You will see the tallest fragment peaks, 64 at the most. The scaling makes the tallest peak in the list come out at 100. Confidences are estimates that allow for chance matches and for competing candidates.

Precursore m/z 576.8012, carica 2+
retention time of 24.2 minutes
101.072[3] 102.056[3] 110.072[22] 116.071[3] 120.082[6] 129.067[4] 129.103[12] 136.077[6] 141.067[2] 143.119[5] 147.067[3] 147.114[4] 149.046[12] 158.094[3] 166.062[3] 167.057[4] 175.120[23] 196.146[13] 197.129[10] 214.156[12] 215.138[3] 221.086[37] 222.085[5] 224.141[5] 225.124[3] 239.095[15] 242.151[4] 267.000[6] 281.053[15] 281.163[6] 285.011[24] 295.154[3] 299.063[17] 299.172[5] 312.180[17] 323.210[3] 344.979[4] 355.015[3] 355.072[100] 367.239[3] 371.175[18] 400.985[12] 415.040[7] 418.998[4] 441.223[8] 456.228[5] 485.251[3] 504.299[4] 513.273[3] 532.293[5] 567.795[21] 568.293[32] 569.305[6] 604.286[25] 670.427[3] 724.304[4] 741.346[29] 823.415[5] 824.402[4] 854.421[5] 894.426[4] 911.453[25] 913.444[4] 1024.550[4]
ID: QLGIHYEHR (confident)
Theoretical neutral mass: 1151.5836 Da
Protein: Isocitrate dehydrogenase [NADP], mitochondrial (IDP1, P21954)
Taxon: Saccharomyces cerevisiae
Observed mass: 1151.588 Da
Cleavage: one end was not made by the enzyme
Order not shown by the fragments: Q1-L2
Fragment matches: a1 at 101.072; imm. E at 102.056; imm. H at 110.072; imm. Y at 136.077; y1-NH3 at 158.094; y1 at 175.120; a2 at 214.156; b2-H2O at 224.141; b2-NH3 at 225.124; b2 at 242.151; b3-H2O at 281.163; y2-NH3 at 295.154; b3 at 299.172; y2 at 312.180; y5++ at 371.175; y3 at 441.223; y7++ at 456.228; b5-NH3 at 532.293; prec-H2O++ at 567.795; prec-NH3++ at 568.293; y4 at 604.286; y5 at 741.346; b7-H2O at 823.415; b7-NH3 at 824.402; y7-NH3 at 894.426; y7 at 911.453

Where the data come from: The sample was taken from Saccharomyces cerevisiae. Conditions of this sample: material: mitochondria; genotype: fmp40 deletion; method: Orbitrap Exploris 480, DDA positive mode. Proteolysis: trypsin. Fragmented using HCD.